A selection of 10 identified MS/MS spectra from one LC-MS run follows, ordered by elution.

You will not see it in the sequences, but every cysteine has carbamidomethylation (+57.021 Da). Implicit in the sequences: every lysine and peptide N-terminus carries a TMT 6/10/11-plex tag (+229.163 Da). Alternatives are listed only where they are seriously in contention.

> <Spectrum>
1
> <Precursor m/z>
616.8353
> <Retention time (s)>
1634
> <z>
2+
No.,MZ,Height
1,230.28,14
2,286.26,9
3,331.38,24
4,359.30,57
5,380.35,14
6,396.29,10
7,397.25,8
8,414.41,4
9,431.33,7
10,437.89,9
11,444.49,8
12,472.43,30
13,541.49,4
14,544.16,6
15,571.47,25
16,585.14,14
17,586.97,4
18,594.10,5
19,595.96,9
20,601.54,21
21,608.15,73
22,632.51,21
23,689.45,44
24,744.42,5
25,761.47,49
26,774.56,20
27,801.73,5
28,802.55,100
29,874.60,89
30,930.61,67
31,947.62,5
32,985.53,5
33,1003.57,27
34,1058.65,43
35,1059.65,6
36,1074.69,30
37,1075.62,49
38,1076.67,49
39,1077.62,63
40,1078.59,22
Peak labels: {"431.33": "y3", "601.54": "y5", "761.47": "y6", "874.60": "y7", "437.89": "y7²⁺", "359.30": "b1", "472.43": "b2", "632.51": "b3", "689.45": "b4", "802.55": "b5", "930.61": "b6", "1058.65": "b7", "286.26": "y2-NH3", "414.41": "y3-NH3", "744.42": "y6-NH3", "331.38": "a1", "444.49": "a2", "774.56": "a5", "608.15": "parent-H2O²⁺", "1059.65": "b7 M+1"}
Rank 1: EICGIQQR (prob. 0.99)
Modifications: only the fixed ones
Backbone bonds with an ion: 7 of 7
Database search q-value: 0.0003
Observed mass: 1231.656 Da

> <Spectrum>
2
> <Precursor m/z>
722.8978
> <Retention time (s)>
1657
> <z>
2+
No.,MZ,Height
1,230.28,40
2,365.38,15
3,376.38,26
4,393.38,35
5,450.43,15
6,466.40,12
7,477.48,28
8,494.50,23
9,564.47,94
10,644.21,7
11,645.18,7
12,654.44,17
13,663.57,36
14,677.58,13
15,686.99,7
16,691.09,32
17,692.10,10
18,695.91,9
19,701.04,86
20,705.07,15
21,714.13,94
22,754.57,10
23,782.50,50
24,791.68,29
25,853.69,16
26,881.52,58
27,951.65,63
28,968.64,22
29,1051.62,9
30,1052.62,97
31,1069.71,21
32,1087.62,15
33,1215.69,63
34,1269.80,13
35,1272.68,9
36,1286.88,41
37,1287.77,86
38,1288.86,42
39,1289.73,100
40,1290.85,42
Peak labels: {"376.38": "y1", "477.48": "y2", "564.47": "y3", "663.57": "y4", "791.68": "y5", "951.65": "y6", "1052.62": "y7", "393.38": "b1", "494.50": "b2", "654.44": "b3", "782.50": "b4", "881.52": "b5", "968.64": "b6", "1069.71": "b7", "1051.62": "b7-H2O", "365.38": "a1", "466.40": "a2", "714.13": "parent-H2O²⁺"}
Rank 1: YTCQVSTK (prob. 0.99)
Modifications: only the fixed ones
Backbone bonds with an ion: 7 of 7
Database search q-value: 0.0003
Observed mass: 1443.781 Da

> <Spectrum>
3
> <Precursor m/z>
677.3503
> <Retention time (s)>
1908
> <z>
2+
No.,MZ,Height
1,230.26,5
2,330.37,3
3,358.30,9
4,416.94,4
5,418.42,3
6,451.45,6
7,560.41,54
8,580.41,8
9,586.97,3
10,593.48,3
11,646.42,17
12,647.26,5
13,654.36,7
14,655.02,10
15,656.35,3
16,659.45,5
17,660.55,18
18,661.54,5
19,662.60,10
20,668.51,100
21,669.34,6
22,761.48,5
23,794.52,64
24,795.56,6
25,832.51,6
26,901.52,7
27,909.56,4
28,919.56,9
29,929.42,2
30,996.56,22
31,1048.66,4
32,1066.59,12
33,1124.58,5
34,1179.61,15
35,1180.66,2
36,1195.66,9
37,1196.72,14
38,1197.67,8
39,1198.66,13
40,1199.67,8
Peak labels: {"593.48": "y5", "794.52": "y7", "909.56": "y8", "996.56": "y9", "358.30": "b1", "560.41": "b3", "761.48": "b5", "832.51": "b6", "919.56": "b7", "1066.59": "b8", "1179.61": "b9", "418.42": "y3-NH3", "901.52": "b7-H2O", "1048.66": "b8-H2O", "330.37": "a1", "668.51": "parent-H2O²⁺", "795.56": "y7 M+1", "1180.66": "b9 M+1"}
Rank 1: QSDSNASFLR (prob. 0.99)
Modifications: only the fixed ones
Backbone bonds with an ion: 8 of 9
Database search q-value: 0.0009
Observed mass: 1352.686 Da

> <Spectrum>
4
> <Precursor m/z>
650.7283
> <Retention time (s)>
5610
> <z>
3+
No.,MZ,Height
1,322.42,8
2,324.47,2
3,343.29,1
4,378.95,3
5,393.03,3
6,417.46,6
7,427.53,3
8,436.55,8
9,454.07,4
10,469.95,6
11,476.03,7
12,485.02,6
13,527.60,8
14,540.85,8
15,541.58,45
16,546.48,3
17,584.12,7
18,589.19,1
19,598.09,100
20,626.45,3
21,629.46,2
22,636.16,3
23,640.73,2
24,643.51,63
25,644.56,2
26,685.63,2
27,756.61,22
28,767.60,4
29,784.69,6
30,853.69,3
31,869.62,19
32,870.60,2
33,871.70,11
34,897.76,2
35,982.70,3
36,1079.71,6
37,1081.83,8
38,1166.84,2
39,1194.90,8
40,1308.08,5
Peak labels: {"417.46": "y3", "546.48": "y4", "643.51": "y5", "322.42": "y5²⁺", "378.95": "y6²⁺", "869.62": "y7", "982.70": "y8", "1079.71": "y9", "1166.84": "y10", "584.12": "y10²⁺", "685.63": "b4", "784.69": "b5", "393.03": "b5²⁺", "871.70": "b6", "436.55": "b6²⁺", "485.02": "b7²⁺", "1081.83": "b8", "541.58": "b8²⁺", "1194.90": "b9", "598.09": "b9²⁺", "1308.08": "b10", "626.45": "y5-NH3", "853.69": "b6-H2O", "476.03": "b7-H2O²⁺", "756.61": "y6 or a5", "644.56": "y5 M+1", "870.60": "y7 M+1"}
Rank 1: RSIVVSPILIPENQR (prob. 0.99)
Modifications: only the fixed ones
Backbone bonds with an ion: 9 of 14
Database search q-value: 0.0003
Observed mass: 1949.163 Da

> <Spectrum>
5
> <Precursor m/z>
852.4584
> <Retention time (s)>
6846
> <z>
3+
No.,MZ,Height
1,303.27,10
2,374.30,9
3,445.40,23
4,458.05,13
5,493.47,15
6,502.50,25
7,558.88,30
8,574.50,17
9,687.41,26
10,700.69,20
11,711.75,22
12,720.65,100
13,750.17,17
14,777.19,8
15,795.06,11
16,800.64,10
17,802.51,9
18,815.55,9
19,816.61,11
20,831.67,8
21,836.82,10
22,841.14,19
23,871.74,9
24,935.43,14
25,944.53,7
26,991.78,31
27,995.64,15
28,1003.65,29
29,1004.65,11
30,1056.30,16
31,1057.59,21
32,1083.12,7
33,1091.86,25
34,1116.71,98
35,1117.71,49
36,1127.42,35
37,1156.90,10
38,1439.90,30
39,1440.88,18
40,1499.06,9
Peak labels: {"303.27": "y2", "374.30": "y3", "445.40": "y4", "815.55": "y7", "1057.59": "y9", "1156.90": "y10", "1439.90": "y13", "720.65": "y13²⁺", "777.19": "y14²⁺", "841.14": "y16²⁺", "1003.65": "b9", "502.50": "b9²⁺", "1116.71": "b10", "558.88": "b10²⁺", "700.69": "b13²⁺", "1499.06": "b14", "750.17": "b14²⁺", "1056.30": "b19²⁺", "1091.86": "b20²⁺", "1127.42": "b21²⁺", "574.50": "b4 or y5", "687.41": "y6 or b5", "935.43": "y18²⁺ or b17²⁺", "991.78": "y19²⁺ or b18²⁺", "1004.65": "b9 M+1", "1117.71": "b10 M+1", "1440.88": "y13 M+1"}
Rank 1: LSSGLTSGALPDAVNQQLEAAQR (prob. 0.99)
Modifications: only the fixed ones
Backbone bonds with an ion: 9 of 22
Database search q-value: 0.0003
Observed mass: 2554.353 Da

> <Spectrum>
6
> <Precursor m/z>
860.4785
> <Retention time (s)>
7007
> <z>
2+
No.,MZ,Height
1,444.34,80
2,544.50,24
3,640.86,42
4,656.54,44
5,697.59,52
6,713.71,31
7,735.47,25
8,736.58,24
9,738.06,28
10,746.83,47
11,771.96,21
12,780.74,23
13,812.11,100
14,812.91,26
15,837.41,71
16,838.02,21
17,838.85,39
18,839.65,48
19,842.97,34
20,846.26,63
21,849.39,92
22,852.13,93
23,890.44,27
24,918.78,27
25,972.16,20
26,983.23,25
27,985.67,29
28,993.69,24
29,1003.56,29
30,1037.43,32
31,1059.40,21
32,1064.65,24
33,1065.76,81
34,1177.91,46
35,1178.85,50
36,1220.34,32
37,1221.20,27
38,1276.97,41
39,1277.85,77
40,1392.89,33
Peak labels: {"735.47": "y7", "1064.65": "y10", "1177.91": "y11", "1276.97": "y12", "444.34": "b2", "656.54": "b4", "985.67": "b7"}
Rank 1: VDVLTVESFSPAAR (prob. 0.90)
Modifications: only the fixed ones
Backbone bonds with an ion: 4 of 13
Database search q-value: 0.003
Observed mass: 1718.942 Da

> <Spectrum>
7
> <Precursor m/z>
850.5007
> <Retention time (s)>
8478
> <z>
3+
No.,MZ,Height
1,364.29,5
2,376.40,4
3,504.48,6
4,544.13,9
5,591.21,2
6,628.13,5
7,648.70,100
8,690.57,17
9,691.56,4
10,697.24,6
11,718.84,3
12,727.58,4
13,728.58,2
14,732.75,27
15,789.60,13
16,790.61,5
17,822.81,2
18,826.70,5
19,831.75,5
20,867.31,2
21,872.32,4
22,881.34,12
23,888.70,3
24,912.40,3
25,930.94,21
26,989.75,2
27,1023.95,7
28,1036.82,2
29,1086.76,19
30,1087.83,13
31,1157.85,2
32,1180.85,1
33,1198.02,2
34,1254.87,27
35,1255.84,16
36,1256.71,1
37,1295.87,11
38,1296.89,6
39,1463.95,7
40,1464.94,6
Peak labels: {"376.40": "y1", "504.48": "y2", "690.57": "y3", "789.60": "y4", "888.70": "y5", "989.75": "y6", "1086.76": "y7", "544.13": "y7²⁺", "1157.85": "y8", "1254.87": "y9", "628.13": "y9²⁺", "912.40": "y15²⁺", "727.58": "b4", "364.29": "b4²⁺", "826.70": "b5", "1036.82": "b7", "1180.85": "b9", "1295.87": "b10", "648.70": "b10²⁺", "697.24": "b11²⁺", "1463.95": "b12", "732.75": "b12²⁺", "831.75": "b14²⁺", "881.34": "b15²⁺", "930.94": "b16²⁺", "1023.95": "b17²⁺", "822.81": "b14-H2O²⁺", "872.32": "b15-H2O²⁺", "691.56": "y3 M+1", "728.58": "b4 M+1", "790.61": "y4 M+1", "1255.84": "y9 M+1", "1296.89": "b10 M+1", "1464.94": "b12 M+1"}
Rank 1: LRLDVPISGDPAPTVVWQK (prob. 0.99)
Modifications: only the fixed ones
Backbone bonds with an ion: 13 of 18
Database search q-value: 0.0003
Observed mass: 2548.480 Da

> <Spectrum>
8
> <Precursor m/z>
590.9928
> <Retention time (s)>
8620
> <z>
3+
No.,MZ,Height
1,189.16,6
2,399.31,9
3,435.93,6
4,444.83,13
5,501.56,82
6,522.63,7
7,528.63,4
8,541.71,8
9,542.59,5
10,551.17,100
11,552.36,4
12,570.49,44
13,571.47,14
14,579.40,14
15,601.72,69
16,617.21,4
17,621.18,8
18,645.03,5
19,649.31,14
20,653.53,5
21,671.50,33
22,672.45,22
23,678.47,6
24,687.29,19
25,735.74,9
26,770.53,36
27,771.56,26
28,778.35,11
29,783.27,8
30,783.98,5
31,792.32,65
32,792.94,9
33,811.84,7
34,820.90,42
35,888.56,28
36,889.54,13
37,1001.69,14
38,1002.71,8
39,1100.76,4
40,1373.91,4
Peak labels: {"189.16": "y2", "399.31": "y4", "570.49": "y6", "671.50": "y7", "770.53": "y8", "888.56": "b7", "444.83": "b7²⁺", "1001.69": "b8", "501.56": "b8²⁺", "1100.76": "b9", "551.17": "b9²⁺", "601.72": "b10²⁺", "687.29": "b12²⁺", "735.74": "b13²⁺", "792.32": "b14²⁺", "820.90": "b15²⁺", "653.53": "y7-H2O", "621.18": "b11-H2O²⁺", "783.27": "b14-H2O²⁺", "571.47": "y6 M+1", "889.54": "b7 M+1", "1002.71": "b8 M+1"}
Rank 1: AMVENGGLVTGNPLGI (prob. 0.90)
Modifications: only the fixed ones
Backbone bonds with an ion: 8 of 15
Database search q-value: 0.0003
Observed mass: 1769.957 Da

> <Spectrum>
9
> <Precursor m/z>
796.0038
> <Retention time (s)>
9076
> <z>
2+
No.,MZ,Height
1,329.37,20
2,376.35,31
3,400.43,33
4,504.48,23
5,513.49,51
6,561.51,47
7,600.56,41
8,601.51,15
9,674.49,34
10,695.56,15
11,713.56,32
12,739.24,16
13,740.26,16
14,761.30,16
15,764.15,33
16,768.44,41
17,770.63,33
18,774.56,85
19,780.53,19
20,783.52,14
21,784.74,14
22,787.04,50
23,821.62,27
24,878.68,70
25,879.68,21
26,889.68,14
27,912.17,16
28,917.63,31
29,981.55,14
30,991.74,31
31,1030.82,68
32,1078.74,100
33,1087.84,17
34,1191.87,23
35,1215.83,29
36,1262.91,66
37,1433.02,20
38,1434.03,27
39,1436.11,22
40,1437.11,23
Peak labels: {"376.35": "y1", "504.48": "y3", "561.51": "y4", "674.49": "y5", "821.62": "y6", "878.68": "y7", "991.74": "y8", "1078.74": "y9", "1191.87": "y10", "1262.91": "y11", "329.37": "b1", "400.43": "b2", "513.49": "b3", "600.56": "b4", "713.56": "b5", "770.63": "b6", "917.63": "b7", "1030.82": "b8", "1087.84": "b9", "1215.83": "b11", "695.56": "b5-H2O", "889.68": "a7", "787.04": "parent-H2O²⁺", "601.51": "b4 M+1", "879.68": "y7 M+1"}
Rank 1: VAISLGFLGGAK (prob. 0.99)
Modifications: only the fixed ones
Backbone bonds with an ion: 10 of 11
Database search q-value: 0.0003
Observed mass: 1589.993 Da

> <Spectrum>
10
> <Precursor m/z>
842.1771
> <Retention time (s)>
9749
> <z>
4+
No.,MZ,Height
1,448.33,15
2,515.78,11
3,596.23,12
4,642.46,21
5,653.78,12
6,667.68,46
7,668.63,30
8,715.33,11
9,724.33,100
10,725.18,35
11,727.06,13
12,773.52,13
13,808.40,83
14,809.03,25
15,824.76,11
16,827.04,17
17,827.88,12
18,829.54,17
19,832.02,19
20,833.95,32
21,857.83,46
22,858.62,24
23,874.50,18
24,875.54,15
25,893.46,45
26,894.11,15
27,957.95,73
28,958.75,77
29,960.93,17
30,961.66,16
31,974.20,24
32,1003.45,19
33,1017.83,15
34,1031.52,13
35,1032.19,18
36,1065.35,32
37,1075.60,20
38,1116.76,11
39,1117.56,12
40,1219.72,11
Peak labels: {"448.33": "y4", "642.46": "y6", "773.52": "y7", "874.50": "y8", "1003.45": "y9", "1117.56": "y10", "727.06": "y13²⁺", "827.04": "y15²⁺", "960.93": "y18²⁺", "667.68": "b9²⁺", "724.33": "b10²⁺", "808.40": "b12²⁺", "857.83": "b13²⁺", "893.46": "b14²⁺", "957.95": "b15²⁺", "1031.52": "b16²⁺"}
Rank 1: FRLNFLSPELPAVAEFSTNETMGHSADR (prob. 0.90)
Modifications: only the fixed ones
Backbone bonds with an ion: 13 of 27
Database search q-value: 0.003
Observed mass: 3364.679 Da

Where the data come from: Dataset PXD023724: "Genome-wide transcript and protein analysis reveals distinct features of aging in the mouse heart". The sample material stems from Mus musculus. Sample conditions: strain: Diversity Outbred; material: heart; mixed in run: 10 mice of ages 6, 12 and 18 months, both sexes. Protease used: trypsin. Recorded with CID fragmentation (instrument: Orbitrap Fusion). Fragment masses are of low resolution, good to about 0.5 m/z.